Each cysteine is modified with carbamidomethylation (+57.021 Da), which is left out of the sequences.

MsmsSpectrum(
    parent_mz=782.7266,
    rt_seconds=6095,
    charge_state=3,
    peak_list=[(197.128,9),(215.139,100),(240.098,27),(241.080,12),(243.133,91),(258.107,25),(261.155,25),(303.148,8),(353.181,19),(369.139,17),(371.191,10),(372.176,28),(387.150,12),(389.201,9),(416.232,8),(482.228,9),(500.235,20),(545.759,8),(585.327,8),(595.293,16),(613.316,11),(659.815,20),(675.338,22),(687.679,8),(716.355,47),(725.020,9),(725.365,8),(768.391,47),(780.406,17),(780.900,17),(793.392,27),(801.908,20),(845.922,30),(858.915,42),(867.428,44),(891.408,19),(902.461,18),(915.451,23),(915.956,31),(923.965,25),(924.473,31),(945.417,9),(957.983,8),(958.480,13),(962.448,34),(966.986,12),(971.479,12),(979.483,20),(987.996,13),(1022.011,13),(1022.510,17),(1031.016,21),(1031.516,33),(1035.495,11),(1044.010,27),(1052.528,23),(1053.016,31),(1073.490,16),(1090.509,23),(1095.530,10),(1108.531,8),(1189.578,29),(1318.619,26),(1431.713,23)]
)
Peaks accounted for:
a2 215.139
b2 243.133
y12(2+) 716.355
y14(2+) 867.428
y14-NH3(2+) 858.915
y8 962.448
y15(2+) iso1 924.473
y10 1189.578
b3 372.176
int(EQ-H2O) 240.098
y17-NH3(2+) 1044.010
y13-NH3(2+) 793.392
y11 1318.619
y2 261.155
y15(2+) 923.965
int(EQ) 258.107
y17(2+) 1052.528
b7 915.451
y9 1090.509
y12 1431.713
y5 675.338
y11(2+) 659.815
b4 500.235
y13(2+) 801.908
y16-NH3(2+) 979.483
int(EQL-H2O) 353.181
y7 891.408
int(EEQ-H2O) 369.139
y10(2+) 595.293
y9-NH3 1073.490
y16(2+) 987.996
int(EEQ) 387.150
b5 613.316
int(EQL) 371.191
b4-H2O 482.228
y8-NH3 945.417
y9(2+) 545.759
y18-NH3(2+) 1108.531
a5 585.327
int(LMK[Carbamyl]) 416.232
int(MK[Carbamyl]) 303.148
Ranking:
  LEEQLMK[Carbamyl]LEVQATDREENK: 0.99
Formula: C97H164N28O37S
Monoisotopic mass: 2345.1533 Da
Organism: Homo sapiens
Neutral mass: 2345.158 Da
Order not fixed by the main ion series: L1-E2, T13-D14, R15-E17, N18-K19

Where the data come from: The biological material was derived from Homo sapiens. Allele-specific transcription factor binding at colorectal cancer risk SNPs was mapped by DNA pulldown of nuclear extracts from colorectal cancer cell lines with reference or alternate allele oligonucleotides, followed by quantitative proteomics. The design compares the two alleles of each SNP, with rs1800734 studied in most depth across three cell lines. Experimental condition: strain: LoVo. The proteins had been digested by trypsin. Which fragmentation method? HCD.